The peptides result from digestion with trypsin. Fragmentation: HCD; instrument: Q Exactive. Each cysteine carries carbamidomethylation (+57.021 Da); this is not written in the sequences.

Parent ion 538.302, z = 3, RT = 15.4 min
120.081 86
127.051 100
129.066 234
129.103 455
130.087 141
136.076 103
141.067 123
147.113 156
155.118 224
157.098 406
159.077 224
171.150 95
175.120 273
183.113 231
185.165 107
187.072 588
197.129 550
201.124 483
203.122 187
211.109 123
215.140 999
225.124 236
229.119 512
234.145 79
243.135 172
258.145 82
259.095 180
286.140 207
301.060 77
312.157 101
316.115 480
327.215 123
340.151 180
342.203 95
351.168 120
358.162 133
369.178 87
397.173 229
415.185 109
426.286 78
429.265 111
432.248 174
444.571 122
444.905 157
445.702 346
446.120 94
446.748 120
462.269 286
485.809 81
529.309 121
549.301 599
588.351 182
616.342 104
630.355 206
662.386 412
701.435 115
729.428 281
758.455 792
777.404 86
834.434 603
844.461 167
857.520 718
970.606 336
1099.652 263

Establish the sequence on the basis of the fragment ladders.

From precursor m/z 538.302 and charge 3+, the neutral mass comes to 1611.884 Da.

Series: y; read from: C-terminus; start: water plus a proton (19.018):
y1 147.113: +128.095 = K
y2 234.145: +87.032 = S
y4 432.248: +198.103 = a gap that may be P + T (this step gives no order)
y5 588.351: +156.103 = R
y6 701.435: +113.084 = L/I
y7 758.455: +57.020 = G
y8 857.520: +99.065 = V
y9 970.606: +113.086 = L/I
y10 1099.652: +129.046 = E
Taking the last y ion from MH+ leaves 513.24 = residues not identified by this step

Reading from the N-terminal end, the b series starts at a proton (1.007):
b ion 157.098: +156.091 = a gap that may be R, or G + V (this step gives no order)
b ion 286.140: +129.042 = E
b ion 415.185: +129.045 = E

Between the cleavages of b 415.185 and y 1099.652, by the precursor mass: 99.06 = V

Sequence with mass gaps: <gap 156.091>EEVELVGLR<gap 198.103>SK. Read L as L or I.

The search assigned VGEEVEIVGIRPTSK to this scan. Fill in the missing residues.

The gap of 156.091 is VG, calculated 156.090.
The gap of 198.103 is PT, calculated 198.100.
Calculated mass 1611.883 Da; observed 1611.884 Da.

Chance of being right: 0.99
Annotated peaks:
a2 129.10
y1-17 130.09
y1 147.11
b2 157.10
y2 234.15
a3 258.15
b3 286.14
int GEE 316.12
int GIR 327.22
int EEV-18 340.15
int VEI 342.20
int EEV 358.16
b4-18 397.17
b4 415.19
int VGIR 426.29
y8^2+ 429.27
y4 432.25
y9^2+ 485.81
y5 588.35
y6 701.44
y7 758.46
y8 857.52
y9 970.61
y10 1099.65